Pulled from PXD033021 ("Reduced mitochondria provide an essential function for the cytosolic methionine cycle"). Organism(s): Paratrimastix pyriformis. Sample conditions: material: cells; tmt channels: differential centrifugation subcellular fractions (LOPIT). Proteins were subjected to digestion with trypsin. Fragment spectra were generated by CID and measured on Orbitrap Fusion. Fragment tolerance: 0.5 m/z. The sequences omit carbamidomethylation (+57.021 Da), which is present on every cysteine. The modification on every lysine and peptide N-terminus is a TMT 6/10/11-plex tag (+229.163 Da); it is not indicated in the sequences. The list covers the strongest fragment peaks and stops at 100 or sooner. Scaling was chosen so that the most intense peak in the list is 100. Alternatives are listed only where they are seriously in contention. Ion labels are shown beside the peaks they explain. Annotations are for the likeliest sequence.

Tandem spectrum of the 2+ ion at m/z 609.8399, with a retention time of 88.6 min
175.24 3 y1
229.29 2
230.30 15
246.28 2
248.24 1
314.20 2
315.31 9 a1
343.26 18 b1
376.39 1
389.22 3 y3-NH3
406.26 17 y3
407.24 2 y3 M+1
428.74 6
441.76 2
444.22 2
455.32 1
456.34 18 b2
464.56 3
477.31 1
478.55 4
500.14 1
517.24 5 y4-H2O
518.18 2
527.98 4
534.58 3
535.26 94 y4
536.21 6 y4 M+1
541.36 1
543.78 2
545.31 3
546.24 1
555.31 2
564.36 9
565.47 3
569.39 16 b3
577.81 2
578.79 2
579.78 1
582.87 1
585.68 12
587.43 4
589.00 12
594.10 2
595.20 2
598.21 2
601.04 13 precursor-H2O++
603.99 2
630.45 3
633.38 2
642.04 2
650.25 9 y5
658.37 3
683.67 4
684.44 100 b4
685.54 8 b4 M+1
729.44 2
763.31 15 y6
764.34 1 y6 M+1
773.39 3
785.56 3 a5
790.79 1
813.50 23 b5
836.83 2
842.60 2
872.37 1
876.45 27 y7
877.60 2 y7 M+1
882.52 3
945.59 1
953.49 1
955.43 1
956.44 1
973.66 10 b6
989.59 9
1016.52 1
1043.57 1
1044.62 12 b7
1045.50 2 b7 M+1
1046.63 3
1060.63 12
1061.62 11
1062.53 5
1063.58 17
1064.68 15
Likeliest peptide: LLLDECAR (almost certain)
Calculated monoisotopic mass: 1217.6641 Da
Intensity explained: 65%
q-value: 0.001
Source protein: Long chain acyl-CoA synthetase 7 (PAPYR_3530, A0ABQ8UMS4)
Location: 653-660
Species: Paratrimastix pyriformis
Neutral mass: 1217.665 Da
Stretches of unproven order: none